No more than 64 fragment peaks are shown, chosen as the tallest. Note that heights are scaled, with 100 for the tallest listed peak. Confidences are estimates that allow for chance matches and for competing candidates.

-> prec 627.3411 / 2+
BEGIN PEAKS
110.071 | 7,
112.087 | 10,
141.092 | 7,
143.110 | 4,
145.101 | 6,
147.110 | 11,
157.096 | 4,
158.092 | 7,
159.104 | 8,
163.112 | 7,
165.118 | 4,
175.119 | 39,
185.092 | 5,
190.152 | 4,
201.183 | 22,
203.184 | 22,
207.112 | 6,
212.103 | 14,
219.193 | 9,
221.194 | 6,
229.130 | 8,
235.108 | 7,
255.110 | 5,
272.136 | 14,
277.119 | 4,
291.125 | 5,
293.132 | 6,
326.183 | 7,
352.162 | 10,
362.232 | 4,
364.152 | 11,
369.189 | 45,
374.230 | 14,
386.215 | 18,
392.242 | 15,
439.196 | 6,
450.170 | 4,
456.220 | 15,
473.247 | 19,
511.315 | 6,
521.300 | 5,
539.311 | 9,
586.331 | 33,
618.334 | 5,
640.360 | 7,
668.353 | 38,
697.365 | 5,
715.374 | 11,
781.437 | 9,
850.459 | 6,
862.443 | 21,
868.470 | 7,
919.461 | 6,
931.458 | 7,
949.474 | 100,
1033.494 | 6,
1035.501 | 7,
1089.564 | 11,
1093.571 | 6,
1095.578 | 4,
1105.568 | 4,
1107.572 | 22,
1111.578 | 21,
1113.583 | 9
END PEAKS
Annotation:
175.119,y1
386.215,y3
473.247,y4
586.331,y5
715.374,y6
862.443,y7
392.242,b1
539.311,b2
668.353,b3
781.437,b4
868.470,b5
158.092,y1-NH3
272.136,y2-NH3
369.189,y3-NH3
456.220,y4-NH3
697.365,y6-H2O
521.300,b2-H2O
850.459,b5-H2O
511.315,a2
640.360,a3
618.334,p-H2O++
157.096,SP-CO internal
185.092,SP internal
212.103,PN internal
277.119,FE internal
112.087,immonium R-NH3
Leading candidate: [iTRAQ8plex]-SFEISPNR [very strong]
Modified residues: an iTRAQ 8-plex tag on the N-terminus
Formula: C48[13C]7H88N15[15N]O17
Theoretical neutral mass: 1252.6719 Da
Mass error: -3.4 ppm
Intensity explained: 47%
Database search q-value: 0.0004
Protein: Collagen type XII alpha 1 chain (COL12A1, A0A452F8J7)
Residues: 466-473
Species: Capra hircus

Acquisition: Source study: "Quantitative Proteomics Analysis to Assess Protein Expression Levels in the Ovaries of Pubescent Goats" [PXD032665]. The sample was taken from Capra hircus. Enzyme used for proteolysis: trypsin. MS/MS acquired on Q Exactive HF.